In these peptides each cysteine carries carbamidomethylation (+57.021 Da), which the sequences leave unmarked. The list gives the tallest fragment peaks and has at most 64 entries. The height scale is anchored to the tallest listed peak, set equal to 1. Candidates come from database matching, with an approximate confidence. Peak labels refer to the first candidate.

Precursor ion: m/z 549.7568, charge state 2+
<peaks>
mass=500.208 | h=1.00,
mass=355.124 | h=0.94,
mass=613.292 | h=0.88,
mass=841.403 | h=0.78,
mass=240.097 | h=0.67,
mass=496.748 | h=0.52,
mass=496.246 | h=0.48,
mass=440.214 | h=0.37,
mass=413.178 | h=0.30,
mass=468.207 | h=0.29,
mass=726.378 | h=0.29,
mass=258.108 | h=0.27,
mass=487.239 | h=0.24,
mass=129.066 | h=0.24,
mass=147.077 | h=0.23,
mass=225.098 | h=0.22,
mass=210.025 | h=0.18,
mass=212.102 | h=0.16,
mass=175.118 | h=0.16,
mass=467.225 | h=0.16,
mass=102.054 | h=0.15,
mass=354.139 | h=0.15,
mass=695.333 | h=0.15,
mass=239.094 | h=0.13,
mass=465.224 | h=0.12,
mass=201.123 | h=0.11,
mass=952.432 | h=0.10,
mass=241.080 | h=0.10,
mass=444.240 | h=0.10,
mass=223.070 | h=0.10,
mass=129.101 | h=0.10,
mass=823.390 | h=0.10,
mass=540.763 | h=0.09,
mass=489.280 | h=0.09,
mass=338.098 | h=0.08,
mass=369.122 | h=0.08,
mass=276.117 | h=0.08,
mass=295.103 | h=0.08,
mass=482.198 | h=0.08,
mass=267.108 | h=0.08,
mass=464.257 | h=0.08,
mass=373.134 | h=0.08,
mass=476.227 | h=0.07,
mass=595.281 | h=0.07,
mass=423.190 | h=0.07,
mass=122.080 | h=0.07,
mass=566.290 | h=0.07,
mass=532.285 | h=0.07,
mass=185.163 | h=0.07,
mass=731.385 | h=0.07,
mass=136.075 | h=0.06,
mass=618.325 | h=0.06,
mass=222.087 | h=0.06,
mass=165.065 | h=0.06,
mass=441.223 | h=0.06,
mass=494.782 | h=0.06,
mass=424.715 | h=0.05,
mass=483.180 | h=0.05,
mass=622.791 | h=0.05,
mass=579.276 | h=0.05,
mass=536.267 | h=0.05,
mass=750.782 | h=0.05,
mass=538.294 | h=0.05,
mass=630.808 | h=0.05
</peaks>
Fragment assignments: {"y(1)": 147.077, "y(2)": 276.117, "y(3)": 413.178, "y(4)": 500.208, "y(5)": 613.292, "y(6)": 726.378, "y(7)": 841.403, "b(2)": 258.108, "b(3)": 373.134, "b(7)": 823.390, "b(8)": 952.432, "y(1)-18": 129.066, "y(4)-18": 482.198, "y(4)-17": 483.180, "y(5)-18": 595.281, "y(8)-18^2": 476.227, "b(2)-18": 240.097, "b(2)-17": 241.080, "b(3)-18": 355.124, "b(4)-18": 468.207, "a(1)": 102.054, "internal LS": 201.123, "internal SH": 225.098, "internal HE": 267.108, "internal SHE": 354.139, "internal LSHE": 467.225}
Suggested sequence: EQDLLSHEQ
How sure: 99%
Precursor mass error: +0.1 ppm
Share of listed intensity explained: 63%
Bond coverage: 7 of 8
Protein: Semenogelin-1 (SEMG1, P04279)
Protein positions: 414-422
Neutral mass: 1097.499 Da
Termini: one end was not made by the enzyme
Order not fixed by the main ion series: E1-Q2

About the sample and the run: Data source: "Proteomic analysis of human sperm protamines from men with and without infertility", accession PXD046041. The sample originates from Homo sapiens. Recorded for this sample: material: sperm; extract: acid-extracted protamines, gel bands of protamine 1 and 2. Protein digestion was performed with trypsin. Acquisition instrument: Orbitrap Fusion Lumos.